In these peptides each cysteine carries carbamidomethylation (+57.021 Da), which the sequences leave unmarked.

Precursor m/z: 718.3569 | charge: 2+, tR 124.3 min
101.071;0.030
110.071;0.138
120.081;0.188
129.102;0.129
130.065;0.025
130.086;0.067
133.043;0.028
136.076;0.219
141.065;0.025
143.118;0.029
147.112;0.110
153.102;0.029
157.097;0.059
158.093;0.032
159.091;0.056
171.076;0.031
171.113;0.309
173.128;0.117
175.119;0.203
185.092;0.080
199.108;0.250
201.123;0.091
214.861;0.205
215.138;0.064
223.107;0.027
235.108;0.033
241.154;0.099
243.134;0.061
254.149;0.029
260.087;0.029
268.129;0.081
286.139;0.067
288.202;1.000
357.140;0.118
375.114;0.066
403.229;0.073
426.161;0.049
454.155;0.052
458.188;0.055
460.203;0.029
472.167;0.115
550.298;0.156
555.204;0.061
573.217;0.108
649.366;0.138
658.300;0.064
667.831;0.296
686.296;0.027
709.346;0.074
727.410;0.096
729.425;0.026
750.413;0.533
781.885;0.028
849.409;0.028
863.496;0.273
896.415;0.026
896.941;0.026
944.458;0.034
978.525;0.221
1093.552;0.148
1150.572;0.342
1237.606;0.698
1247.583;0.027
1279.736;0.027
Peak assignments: 175.119 is y1, 288.202 is y2, 403.229 is y3, 550.298 is y4, 649.366 is y5, 750.413 is y6, 863.496 is y7, 978.525 is y8, 1093.552 is y9, 1150.572 is y10, 1237.606 is y11, 667.831 is y12++, 199.108 is b2, 286.139 is b3, 458.188 is b5, 573.217 is b6, 686.296 is b7, 158.093 is y1-NH3, 268.129 is b3-H2O, 555.204 is b6-H2O, 171.113 is a2, 658.300 is a7, 709.346 is parent-H2O++, 157.097 is internal-PS-CO, 173.128 is internal-TV-CO, 185.092 is internal-PS, 201.123 is internal-TV, 215.138 is internal-IT, 260.087 is internal-SGD, 357.140 is internal-PSGD, 375.114 is internal-SGDD, 472.167 is internal-PSGDD, 120.081 is immonium F
Ranked matches:
1. TPSGDDITVFDLR (confidence 0.99)
Formula: C62H98N16O23
Mass error: +0.1 ppm
Residues the ladder does not order: none

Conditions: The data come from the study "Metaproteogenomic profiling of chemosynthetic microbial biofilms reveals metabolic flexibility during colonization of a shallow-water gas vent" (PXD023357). Sample conditions: organism: microbial mat metagenome (Epsilon- and Gammaproteobacteria); material: filamentous microbial biofilm; setting: shallow-water marine gas vent, about 3 m depth; extract: total protein, Laemmli buffer and urea, in-gel trypsin digest; method: label-free nanoLC-MS/MS, C18, Q Exactive HF, data-dependent acquisition. Protease for the digest: trypsin.